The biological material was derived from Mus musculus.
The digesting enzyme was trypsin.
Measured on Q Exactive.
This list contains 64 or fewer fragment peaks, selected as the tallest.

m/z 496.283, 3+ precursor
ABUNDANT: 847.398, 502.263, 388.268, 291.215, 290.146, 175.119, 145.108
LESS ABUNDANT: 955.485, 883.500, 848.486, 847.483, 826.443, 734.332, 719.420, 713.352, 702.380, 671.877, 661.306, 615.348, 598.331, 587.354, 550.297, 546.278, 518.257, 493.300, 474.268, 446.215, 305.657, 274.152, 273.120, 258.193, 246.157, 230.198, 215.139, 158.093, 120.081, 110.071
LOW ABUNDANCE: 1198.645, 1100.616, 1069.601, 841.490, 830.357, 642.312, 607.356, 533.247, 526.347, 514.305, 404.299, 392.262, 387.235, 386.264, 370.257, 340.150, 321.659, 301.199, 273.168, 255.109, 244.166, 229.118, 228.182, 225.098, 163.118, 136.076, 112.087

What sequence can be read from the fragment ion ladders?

The uncharged mass of the precursor at m/z 496.283 (3+) is 1485.827 Da.

Stepping through the y ions from the C-terminus, beginning from water plus a proton (19.018):
y1 291.215: +272.197 = K(+144.10)
y2 388.268: +97.053 = P
y? 1100.616: +712.348 = a stretch that the mass alone does not identify
Gap from the last y ion to MH+: 386.22 = a gap that could be E + L/I, or N + Q, after taking off the terminal +144.10

b fragments, read from the N-terminus, starting with one proton (1.007):
b1 274.152: +273.145 = E with the terminal +144.10
b2 387.235: +113.083 = L/I
b3 502.263: +115.028 = D
b4 615.348: +113.085 = L/I

From b 615.348, y 388.268 and the neutral mass: 484.23 = a stretch that the mass alone does not identify

Together the steps give [+144.1021]-ELDL[484.23]PK[+144.1021], with each open stretch written as its mass. Mass does not tell L from I, so L stands for either.

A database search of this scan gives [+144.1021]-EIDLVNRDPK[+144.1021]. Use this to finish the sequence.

484.23 = VNRD (calculated 484.239)
Its calculated mass is 1485.839 Da, and the precursor gives 1485.827.

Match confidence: good
Fragment annotation: y1 at 291.215; y2 at 388.268; y7²⁺ at 493.300; y8 at 1100.616; y9²⁺ at 607.356; b1 at 274.152; b2 at 387.235; b3 at 502.263; b4 at 615.348; b8²⁺ at 550.297; y2-H2O at 370.257; a1 at 246.157; a3 at 474.268; a4 at 587.354; imm. R-NH3 at 112.087; whole tag at 145.108